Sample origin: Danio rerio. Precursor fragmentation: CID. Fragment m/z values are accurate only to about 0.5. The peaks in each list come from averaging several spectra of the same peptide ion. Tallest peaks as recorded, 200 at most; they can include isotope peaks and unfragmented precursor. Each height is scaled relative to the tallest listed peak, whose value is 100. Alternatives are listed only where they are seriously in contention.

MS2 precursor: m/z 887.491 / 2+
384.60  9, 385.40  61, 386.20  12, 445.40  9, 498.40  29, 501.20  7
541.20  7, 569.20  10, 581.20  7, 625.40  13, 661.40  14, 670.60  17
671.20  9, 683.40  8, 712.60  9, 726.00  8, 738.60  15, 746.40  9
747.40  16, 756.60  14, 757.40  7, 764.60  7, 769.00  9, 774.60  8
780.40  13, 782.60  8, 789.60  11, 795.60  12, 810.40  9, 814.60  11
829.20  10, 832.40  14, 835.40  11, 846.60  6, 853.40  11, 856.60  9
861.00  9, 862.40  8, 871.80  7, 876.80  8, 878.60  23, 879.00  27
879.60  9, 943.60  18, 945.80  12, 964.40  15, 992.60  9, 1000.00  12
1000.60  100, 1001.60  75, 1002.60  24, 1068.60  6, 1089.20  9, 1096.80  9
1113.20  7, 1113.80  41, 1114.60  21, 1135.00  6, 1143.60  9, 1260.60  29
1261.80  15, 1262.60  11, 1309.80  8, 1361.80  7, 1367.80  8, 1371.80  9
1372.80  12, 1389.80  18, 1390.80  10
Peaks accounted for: y3 +PLR = 385.40, y4 +L = 498.40, y6 +TA = 670.60, y9 +GSE = 943.60, y10 +G = 1000.60, y11 +I = 1113.80, b6 = 661.40, b7 +I = 774.60, b14 = 1389.80, b14-H2O = 1371.80, y15++ or y7-NH3 = 782.60, p-H2O++ = 878.60, y3 13C = 386.20, y10 13C = 1001.60, b14 13C = 1390.80
Rank 1: LPTTTFIGGSETALPLR
Confidence: 0.99
Lower-ranked matches: none close
Modifications: none
Formula: C80H132N20O25
Order taken from the database: L1-F6, G9-E11, T12-A13, P15-R17